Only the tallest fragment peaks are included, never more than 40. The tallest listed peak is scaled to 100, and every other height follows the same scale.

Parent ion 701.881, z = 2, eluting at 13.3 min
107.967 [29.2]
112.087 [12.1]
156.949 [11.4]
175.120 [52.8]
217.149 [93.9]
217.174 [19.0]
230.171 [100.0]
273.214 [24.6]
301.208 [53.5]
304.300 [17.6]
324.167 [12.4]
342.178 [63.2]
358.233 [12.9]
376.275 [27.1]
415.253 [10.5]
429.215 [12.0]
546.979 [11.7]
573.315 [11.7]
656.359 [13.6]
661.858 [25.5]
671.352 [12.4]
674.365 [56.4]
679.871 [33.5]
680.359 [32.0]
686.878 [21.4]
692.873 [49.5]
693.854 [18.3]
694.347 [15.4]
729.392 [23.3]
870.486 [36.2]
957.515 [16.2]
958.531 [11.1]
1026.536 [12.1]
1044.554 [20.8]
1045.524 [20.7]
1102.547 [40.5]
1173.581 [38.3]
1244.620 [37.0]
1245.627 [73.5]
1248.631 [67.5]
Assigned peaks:
intact tag	230.171
y3-17	342.178
b6	674.365
b1	301.208
y1	175.120
precursor-18^2	692.873
y12	1102.547
b8	870.486
a1	273.214
y7	729.392
b10	1044.554
y11	1045.524
b9	957.515
b6-18	656.359
b2	358.233
b10-18	1026.536
R-17 immonium	112.087
y4-17	429.215
b5	573.315
b3	415.253
Suggested sequence: (+229.16)-AGGGTTPVSSPSR
Match probability: 0.99
Explained intensity: 51%
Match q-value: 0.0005
Observed mass: 1401.747 Da
Order not fixed by the main ion series: G4-T5, P7-V8, P11-S12

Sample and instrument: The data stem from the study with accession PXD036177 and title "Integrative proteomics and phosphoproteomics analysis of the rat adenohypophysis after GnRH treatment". The sample is from Rattus norvegicus. Sample details: material: adenohypophysis; multiplexed conditions: negative control and GnRH (gonadorelin) treated. Digestion of the proteins employed trypsin. The spectra come from Q Exactive HF, and fragmentation was by HCD.